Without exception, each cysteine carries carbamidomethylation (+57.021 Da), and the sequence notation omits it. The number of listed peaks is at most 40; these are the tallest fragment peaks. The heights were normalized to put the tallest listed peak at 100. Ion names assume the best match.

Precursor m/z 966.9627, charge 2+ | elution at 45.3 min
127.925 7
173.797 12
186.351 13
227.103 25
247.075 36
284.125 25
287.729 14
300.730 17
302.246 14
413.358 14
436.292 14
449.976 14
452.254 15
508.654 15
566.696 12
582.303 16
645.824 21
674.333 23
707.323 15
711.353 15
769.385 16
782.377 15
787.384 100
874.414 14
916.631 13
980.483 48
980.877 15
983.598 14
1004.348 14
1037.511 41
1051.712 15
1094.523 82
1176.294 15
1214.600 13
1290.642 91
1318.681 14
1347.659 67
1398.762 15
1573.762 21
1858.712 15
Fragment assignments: y4 582.303; y5 711.353; y6 782.377; y8 980.483; y9 1037.511; y10 1094.523; y12 1290.642; y12^2 645.824; y13 1347.659; y13^2 674.333; y15 1573.762; y15^2 787.384; b2 247.075; internal-PE 227.103; internal-PEG 284.125
Putative peptide: MDLPEGPVGGPTAEMYLR
Match confidence: 0.99
Other possibilities: none
PTMs: none
Molecular formula: C84H133N21O27S2
Monoisotopic mass: 1931.9121 Da
Precursor error: -0.7 ppm
Share of listed intensity explained: 64%
Bonds covered: 10 of 17
Measured neutral mass: 1931.911 Da

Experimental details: Sample conditions: run type: standard. Precursors were fragmented using HCD. No biological sample was used; the peptides were synthesised.